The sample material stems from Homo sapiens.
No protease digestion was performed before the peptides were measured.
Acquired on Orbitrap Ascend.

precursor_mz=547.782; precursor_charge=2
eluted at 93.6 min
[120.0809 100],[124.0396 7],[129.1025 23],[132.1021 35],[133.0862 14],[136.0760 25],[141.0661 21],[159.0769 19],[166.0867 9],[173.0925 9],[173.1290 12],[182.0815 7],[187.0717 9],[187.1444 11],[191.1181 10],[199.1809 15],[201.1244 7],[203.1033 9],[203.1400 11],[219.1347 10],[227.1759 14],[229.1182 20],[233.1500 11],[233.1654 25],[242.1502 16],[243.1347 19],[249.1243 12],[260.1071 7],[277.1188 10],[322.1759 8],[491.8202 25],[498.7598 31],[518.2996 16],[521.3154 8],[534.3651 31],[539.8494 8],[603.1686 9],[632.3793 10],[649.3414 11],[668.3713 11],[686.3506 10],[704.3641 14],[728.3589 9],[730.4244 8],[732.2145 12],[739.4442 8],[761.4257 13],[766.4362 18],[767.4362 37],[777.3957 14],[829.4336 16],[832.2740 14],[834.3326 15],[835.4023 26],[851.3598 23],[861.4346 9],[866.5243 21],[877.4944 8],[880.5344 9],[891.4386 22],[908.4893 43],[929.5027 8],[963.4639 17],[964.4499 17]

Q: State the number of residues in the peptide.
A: A total of 9 residues.

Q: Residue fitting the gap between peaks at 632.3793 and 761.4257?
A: Observed difference: 129.0464. Matching residue: glutamate (E). Residue mass: 129.0426.

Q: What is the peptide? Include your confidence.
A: GEFEKIMQL
ID confidence: 99%
Runners-up: -

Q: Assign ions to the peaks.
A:
- immonium F, 120.0809
- y7, 908.4893
- y1, 132.1021
- b7, 835.4023
- y2-17, 243.1347
- a2, 159.0769
- b8, 963.4639
- y2-18, 242.1502
- FEKI internal, 518.2996
- b6, 704.3641
- y6, 761.4257
- y5, 632.3793
- b6-18, 686.3506
- b2, 187.0717

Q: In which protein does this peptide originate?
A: Deoxyribonuclease TATDN3 (TATDN3, Q17R31), residues 47 to 55.